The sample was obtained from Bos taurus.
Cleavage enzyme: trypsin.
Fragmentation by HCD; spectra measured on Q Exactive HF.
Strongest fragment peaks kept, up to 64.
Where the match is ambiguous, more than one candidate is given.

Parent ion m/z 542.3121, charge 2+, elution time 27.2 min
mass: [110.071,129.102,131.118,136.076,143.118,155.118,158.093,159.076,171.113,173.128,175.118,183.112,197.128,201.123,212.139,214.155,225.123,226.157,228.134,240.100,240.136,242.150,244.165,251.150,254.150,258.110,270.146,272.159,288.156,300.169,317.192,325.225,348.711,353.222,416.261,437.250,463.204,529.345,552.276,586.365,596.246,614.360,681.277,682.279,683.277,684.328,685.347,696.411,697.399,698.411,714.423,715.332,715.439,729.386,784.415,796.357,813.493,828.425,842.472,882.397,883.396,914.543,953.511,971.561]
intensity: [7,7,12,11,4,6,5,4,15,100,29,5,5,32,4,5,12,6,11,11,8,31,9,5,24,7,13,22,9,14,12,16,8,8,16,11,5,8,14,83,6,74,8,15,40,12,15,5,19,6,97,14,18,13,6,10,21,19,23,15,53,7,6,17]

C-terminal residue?
Arginine, i.e. R.

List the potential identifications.
LQDLPTQLR
Probability correct: 0.95

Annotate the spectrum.
y1-NH3 (158.093) | y1 (175.118) | a2 (214.155) | b2-NH3 (225.123) | b2 (242.150) | y3 (416.261) | y5 (614.360) | y7 (842.472) | y8-NH3 (953.511)

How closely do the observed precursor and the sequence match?
The mass error is +1.1 ppm, as the calculated m/z is 542.3115.

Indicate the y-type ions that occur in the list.
y1, y3, y5 and y7.

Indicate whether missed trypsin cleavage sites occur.
Zero missed sites.

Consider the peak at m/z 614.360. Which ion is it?
Identity of m/z 614.360: y5 - the last 5 residues (PTQLR), charge 1+.